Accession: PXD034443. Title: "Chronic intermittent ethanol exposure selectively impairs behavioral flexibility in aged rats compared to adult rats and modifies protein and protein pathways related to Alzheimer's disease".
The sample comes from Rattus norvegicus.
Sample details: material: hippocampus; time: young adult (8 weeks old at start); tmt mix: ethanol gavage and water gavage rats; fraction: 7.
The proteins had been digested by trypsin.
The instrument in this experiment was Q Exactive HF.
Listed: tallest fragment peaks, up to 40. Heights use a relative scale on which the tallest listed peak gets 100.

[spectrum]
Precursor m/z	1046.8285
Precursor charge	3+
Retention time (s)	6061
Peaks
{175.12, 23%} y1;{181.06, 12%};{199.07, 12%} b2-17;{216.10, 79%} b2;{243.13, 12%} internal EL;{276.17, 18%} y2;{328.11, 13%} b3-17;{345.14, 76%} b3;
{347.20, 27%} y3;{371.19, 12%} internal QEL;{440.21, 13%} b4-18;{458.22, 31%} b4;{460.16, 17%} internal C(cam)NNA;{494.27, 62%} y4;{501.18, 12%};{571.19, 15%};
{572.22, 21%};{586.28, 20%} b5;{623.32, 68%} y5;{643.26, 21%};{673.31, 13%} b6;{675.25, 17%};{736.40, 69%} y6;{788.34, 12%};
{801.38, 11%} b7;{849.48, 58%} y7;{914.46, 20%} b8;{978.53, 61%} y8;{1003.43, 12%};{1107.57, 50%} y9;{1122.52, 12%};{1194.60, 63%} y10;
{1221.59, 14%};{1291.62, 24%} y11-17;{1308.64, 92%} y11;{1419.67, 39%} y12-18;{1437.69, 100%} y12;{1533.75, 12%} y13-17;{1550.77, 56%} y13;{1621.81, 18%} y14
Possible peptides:
* SQELQSQLSQC(cam)NNALENSEELLEFATR: 99%
Modified residues: carbamidomethylation on C11 | Formula: C129H208N38O51S | Monoisotopic mass: 3137.4571 Da | Cleavages seen: 21 of 26